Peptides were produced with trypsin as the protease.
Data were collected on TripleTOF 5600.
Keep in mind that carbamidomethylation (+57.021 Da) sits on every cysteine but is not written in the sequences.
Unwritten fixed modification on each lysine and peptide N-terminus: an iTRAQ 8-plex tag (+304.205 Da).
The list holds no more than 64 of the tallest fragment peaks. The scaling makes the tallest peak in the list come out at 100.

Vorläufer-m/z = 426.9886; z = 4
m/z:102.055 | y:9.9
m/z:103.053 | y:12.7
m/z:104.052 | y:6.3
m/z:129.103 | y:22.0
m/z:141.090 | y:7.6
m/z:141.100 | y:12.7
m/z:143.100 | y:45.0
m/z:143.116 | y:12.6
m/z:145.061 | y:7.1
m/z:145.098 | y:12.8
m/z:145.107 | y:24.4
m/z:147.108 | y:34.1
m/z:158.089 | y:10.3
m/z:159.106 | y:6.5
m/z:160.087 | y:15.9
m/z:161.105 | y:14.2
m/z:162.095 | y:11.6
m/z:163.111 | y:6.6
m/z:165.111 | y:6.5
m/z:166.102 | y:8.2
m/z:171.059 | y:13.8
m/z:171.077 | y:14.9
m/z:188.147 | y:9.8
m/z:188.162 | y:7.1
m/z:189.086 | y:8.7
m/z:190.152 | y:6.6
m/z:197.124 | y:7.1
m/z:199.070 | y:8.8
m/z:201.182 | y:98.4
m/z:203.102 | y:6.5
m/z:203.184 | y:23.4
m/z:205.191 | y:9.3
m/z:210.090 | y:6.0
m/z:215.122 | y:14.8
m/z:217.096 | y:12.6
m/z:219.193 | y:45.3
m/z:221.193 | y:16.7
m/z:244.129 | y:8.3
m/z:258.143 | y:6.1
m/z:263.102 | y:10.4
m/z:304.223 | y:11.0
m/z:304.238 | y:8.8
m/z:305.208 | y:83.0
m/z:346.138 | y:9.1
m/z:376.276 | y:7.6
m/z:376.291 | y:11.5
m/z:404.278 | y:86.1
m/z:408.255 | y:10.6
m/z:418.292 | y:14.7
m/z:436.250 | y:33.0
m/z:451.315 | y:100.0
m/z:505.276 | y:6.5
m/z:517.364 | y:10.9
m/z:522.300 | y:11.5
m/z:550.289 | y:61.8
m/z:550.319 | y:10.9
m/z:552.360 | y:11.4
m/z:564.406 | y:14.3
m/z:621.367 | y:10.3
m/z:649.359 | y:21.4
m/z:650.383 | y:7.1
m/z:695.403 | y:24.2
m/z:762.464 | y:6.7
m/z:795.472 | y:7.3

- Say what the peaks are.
  immonium E at 102.055, immonium M at 104.052, cleaved tag at 305.208, a1 at 408.255, b1 at 436.250, y1 at 451.315, a2 at 522.300, b2 at 550.289, a3 at 621.367, b3 at 649.359

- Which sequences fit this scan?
  MNVFDTELK
Confidence: confident, 99%
Not ruled out: nothing close

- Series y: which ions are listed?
  y1.

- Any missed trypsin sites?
  No.

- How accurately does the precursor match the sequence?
  The computed m/z is 426.9917; the error is therefore -7.3 ppm.